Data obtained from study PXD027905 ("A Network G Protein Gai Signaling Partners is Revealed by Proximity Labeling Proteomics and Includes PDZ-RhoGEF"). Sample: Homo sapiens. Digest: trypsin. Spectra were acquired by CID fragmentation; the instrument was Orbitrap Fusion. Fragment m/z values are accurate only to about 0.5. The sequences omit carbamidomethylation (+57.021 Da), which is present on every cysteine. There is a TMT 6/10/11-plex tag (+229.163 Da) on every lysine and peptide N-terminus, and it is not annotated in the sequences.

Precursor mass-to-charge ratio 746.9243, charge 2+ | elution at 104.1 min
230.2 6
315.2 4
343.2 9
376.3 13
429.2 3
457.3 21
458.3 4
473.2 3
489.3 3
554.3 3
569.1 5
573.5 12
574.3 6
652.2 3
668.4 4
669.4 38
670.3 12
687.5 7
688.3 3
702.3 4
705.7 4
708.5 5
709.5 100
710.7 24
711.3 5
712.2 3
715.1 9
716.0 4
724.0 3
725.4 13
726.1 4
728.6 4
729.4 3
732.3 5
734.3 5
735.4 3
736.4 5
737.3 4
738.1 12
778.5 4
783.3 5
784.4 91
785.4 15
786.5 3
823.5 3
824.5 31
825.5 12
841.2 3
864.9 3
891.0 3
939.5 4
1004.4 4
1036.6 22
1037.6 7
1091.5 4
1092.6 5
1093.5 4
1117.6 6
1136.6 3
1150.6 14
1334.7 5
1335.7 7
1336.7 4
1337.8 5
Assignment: LNPDN(deam)GYIK
Confidence in the match: 0.99
Lower-ranked matches: -
Monoisotopic mass: 1491.8339 Da | Bonds covered: 7 of 8 | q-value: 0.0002 | Precursor neutral mass: 1491.834 Da | Order not shown by the fragments: G6-Y7
Fragment annotation:
mz,ion
315.2,a1+
343.2,b1+
376.3,y1+
457.3,b2+
458.3,b2+ isotope
489.3,y2+
554.3,b3+
669.4,b4+
670.3,b4+ isotope
709.5,y4+
710.7,y4+ isotope
738.1,precursor-H2O++
784.4,b5+
785.4,b5+ isotope
823.5,b6-H2O+
824.5,y5+
825.5,y5+ isotope
939.5,y6+
1004.4,b7+
1036.6,y7+
1037.6,y7+ isotope
1117.6,b8+
1150.6,y8+